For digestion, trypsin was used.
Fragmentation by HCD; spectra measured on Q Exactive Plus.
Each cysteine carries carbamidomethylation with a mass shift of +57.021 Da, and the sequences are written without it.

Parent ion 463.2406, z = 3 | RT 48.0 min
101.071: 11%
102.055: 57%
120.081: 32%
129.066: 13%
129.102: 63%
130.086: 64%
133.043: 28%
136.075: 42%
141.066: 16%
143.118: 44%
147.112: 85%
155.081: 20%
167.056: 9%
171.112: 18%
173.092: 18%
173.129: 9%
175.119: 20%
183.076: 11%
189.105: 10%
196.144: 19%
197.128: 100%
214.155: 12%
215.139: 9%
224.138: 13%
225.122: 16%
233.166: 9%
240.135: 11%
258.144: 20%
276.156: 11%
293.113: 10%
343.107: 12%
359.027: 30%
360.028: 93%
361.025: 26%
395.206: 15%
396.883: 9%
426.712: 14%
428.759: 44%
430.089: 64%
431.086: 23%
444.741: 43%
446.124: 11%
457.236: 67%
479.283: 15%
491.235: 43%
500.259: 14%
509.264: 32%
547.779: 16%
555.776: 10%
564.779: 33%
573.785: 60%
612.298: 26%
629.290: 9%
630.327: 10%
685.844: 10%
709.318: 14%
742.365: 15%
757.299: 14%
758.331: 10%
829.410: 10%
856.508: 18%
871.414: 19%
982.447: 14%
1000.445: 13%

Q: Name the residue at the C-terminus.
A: K, that is, lysine.

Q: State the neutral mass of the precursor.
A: 1386.700 Da, calculated as (m/z − 1.00728) × 3.

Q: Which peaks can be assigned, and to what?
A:
101.071	a1
102.055	imm. E
129.102	y1-H2O
130.086	y1-NH3
147.112	y1
214.155	a2
224.138	b2-H2O
225.122	b2-NH3
258.144	y2-H2O
276.156	y2
395.206	y6 2+
426.712	b7-H2O 2+
444.741	y7 2+
457.236	precursor-H2O 3+
491.235	b8-H2O 2+
500.259	y8-H2O 2+
509.264	y8 2+
547.779	b9-H2O 2+
564.779	y9-H2O 2+
573.785	y9 2+
612.298	b10-H2O 2+
630.327	y10 2+
982.447	b8-NH3

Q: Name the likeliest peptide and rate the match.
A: QLEEVRDELEK - 99%